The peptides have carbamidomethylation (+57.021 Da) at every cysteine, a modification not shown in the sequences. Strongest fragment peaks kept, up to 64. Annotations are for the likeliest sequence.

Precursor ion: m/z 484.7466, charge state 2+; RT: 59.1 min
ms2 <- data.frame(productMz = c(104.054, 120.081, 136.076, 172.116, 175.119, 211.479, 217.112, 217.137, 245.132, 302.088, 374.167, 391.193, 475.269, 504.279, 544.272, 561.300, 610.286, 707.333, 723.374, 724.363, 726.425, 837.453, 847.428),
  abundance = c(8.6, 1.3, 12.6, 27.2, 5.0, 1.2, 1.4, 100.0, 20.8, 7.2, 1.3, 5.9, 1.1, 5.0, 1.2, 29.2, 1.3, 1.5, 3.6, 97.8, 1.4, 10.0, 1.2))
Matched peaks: a_2+ 217.137; y_6+ 724.363; y_5+ 561.300; b_2+ 245.132; imm. Y 136.076; y_7+ 837.453; imm. M 104.054; y_3+ 391.193; y_1+ 175.119; y_4+ 504.279; y_6-NH3+ 707.333; y_3-NH3+ 374.167; y_5-NH3+ 544.272
Interpretation: MIYGLSER (secure, 99%)
Modified residues: none
Elemental formula: C42H69N11O13S
Calculated monoisotopic mass: 967.4797 Da
Bonds covered: 6 of 7
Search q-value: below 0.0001

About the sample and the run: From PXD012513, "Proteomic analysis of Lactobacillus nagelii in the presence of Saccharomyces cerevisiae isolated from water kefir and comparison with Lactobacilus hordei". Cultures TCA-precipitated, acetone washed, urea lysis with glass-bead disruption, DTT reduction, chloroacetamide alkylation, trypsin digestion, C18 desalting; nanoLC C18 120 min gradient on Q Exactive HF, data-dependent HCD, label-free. Recorded for this sample: organism: Liquorilactobacillus hordei; strain: TMW 1.1822; material: whole culture cells; treatment: none (single culture); time: 10 hour; medium: water kefir medium. Cleavage enzyme: trypsin. Spectra were recorded on Q Exactive HF using HCD fragmentation.